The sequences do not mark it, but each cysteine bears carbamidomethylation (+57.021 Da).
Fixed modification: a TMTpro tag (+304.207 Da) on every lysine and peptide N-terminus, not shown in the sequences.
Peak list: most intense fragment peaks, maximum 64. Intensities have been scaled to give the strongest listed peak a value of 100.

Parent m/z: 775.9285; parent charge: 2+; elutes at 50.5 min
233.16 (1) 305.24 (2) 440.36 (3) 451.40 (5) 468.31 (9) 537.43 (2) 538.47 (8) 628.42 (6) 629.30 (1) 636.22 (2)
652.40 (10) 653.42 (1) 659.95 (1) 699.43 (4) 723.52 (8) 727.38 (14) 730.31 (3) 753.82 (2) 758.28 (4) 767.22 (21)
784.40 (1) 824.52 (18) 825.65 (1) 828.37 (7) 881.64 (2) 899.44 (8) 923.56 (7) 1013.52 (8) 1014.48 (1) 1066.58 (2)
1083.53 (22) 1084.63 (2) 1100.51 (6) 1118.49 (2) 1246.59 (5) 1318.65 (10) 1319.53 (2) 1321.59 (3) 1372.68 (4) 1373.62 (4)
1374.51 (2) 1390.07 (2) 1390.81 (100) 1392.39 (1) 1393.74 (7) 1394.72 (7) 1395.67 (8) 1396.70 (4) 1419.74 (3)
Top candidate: YCVTANSK
Reliability: 99%
Other contenders: none
Modified residues: only the fixed ones
Calculated mass: 1549.8420 Da
Error: +0.3 ppm
Intensity explained: 48%
Bond coverage: 7 of 7
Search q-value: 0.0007
Protein match: L-lactate dehydrogenase A chain (Ldha, P06151)
Location: 83-90
Taxon: Mus musculus
Annotation: 451.40 = y1+ +K; 538.47 = y2+ +S; 652.40 = y3+ +N; 723.52 = y4+ +A; 824.52 = y5+ +T; 923.56 = y6+ +V; 468.31 = b1+ +Y; 628.42 = b2+ +C; 727.38 = b3+ +V; 828.37 = b4+ +T; 899.44 = b5+ +A; 1013.52 = b6+ +N; 1100.51 = b7+ +S; 1066.58 = y7-NH3+; 440.36 = a1+; 699.43 = a3+; 1083.53 = y7+ or b7-NH3+; 767.22 = prec-H2O++; 629.30 = b2+ M+1; 653.42 = y3+ M+1; 825.65 = y5+ M+1; 1014.48 = b6+ M+1

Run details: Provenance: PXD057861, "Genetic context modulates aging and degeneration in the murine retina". The biological material was derived from Mus musculus. Sample details: material: retina; mixed conditions: nine mouse strains at 4, 12 and 18 months, both sexes, plus pooled carrier channel. Protein digestion was performed with trypsin. Precursors were fragmented using CID; instrument: Orbitrap Eclipse. Fragment masses are of low resolution, good to about 0.5 m/z.